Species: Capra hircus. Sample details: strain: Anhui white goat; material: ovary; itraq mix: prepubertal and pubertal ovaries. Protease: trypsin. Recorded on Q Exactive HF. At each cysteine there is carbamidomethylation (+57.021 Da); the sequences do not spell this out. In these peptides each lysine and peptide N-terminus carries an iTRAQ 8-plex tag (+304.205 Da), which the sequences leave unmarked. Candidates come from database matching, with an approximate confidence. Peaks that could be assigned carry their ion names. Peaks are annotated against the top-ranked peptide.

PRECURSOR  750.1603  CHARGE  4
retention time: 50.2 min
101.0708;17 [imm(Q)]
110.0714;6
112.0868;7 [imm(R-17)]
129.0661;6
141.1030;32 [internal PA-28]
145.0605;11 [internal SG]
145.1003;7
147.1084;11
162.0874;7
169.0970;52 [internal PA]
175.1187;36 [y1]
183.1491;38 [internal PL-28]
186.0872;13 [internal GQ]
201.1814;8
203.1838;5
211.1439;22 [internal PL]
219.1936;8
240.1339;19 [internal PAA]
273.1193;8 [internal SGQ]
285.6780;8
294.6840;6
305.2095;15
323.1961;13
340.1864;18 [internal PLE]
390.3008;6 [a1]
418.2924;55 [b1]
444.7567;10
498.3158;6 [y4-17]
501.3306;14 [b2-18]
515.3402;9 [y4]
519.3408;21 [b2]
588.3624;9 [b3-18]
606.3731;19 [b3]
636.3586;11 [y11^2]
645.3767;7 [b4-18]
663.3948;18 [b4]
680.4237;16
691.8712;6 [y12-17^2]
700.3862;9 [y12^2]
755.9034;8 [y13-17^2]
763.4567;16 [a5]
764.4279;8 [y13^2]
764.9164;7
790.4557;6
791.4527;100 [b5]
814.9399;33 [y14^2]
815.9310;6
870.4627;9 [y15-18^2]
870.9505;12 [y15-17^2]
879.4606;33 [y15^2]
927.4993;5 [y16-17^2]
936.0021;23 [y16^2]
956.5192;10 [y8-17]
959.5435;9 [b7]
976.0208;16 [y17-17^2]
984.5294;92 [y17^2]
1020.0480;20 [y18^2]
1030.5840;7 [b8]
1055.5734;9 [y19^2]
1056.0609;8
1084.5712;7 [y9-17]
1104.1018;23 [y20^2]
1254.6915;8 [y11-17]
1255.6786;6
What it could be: {"LTSGQPAAPLETQQGLQSELEALRR": "near certain, 99%"}
Modified residues: only the fixed ones
Formula: C121[13C]7H217N38[15N]O43
Error: -2.6 ppm
Explained intensity: 85%
Bonds covered: 16 of 24
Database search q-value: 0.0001
Observed mass: 2996.612 Da
Order taken from the database: G15-E21, A22-R24